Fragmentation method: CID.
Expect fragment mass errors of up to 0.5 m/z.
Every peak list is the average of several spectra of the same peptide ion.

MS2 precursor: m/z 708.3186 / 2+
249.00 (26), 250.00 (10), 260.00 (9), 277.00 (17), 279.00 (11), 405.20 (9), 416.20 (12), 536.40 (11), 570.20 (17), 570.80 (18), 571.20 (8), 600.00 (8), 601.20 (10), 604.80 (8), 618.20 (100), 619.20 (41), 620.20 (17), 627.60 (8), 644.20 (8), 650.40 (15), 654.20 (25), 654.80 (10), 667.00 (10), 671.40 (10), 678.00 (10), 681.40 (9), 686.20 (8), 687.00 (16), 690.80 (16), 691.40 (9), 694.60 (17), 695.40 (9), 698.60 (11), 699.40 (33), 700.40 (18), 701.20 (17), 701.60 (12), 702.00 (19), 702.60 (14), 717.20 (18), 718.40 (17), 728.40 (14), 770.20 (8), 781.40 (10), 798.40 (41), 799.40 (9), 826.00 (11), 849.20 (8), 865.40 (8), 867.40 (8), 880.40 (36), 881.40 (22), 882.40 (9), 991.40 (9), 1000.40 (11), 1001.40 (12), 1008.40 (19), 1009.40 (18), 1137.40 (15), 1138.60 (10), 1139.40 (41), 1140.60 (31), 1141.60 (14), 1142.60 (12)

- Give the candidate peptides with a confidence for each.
  YIMQYVSDHPY
Certainty: very high, 99%

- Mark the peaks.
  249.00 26 a2
250.00 10 ?
260.00 9 ?
277.00 17 b2
279.00 11 y2
405.20 9 ?
416.20 12 y3
536.40 11 b4
570.20 17 y9++
570.80 18 ?
571.20 8 ?
600.00 8 y5-H2O
601.20 10 ?
604.80 8 ?
618.20 100 y5
619.20 41 y5 isotope
620.20 17 ?
627.60 8 ?
644.20 8 ?
650.40 15 ?
654.20 25 ?
654.80 10 ?
667.00 10 ?
671.40 10 ?
678.00 10 ?
681.40 9 ?
686.20 8 ?
687.00 16 ?
690.80 16 ?
691.40 9 ?
694.60 17 ?
695.40 9 ?
698.60 11 ?
699.40 33 precursor-H2O++
700.40 18 ?
701.20 17 ?
701.60 12 ?
702.00 19 ?
702.60 14 ?
717.20 18 y6
718.40 17 ?
728.40 14 ?
770.20 8 ?
781.40 10 b6-NH3
798.40 41 b6
799.40 9 b6 isotope
826.00 11 ?
849.20 8 ?
865.40 8 ?
867.40 8 b7-H2O
880.40 36 y7
881.40 22 y7 isotope
882.40 9 ?
991.40 9 y8-NH3
1000.40 11 b8
1001.40 12 ?
1008.40 19 y8
1009.40 18 ?
1137.40 15 b9
1138.60 10 b9 isotope
1139.40 41 y9
1140.60 31 y9 isotope
1141.60 14 ?
1142.60 12 ?

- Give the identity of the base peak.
  At m/z 618.20 the ion is y5, which denotes the last 5 residues (SDHPY), charge 1+.

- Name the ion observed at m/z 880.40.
  That peak, m/z 880.40, is y7: the last 7 residues (YVSDHPY), charge 1+.

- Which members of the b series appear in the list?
  b2, b4, b6, b8 and b9.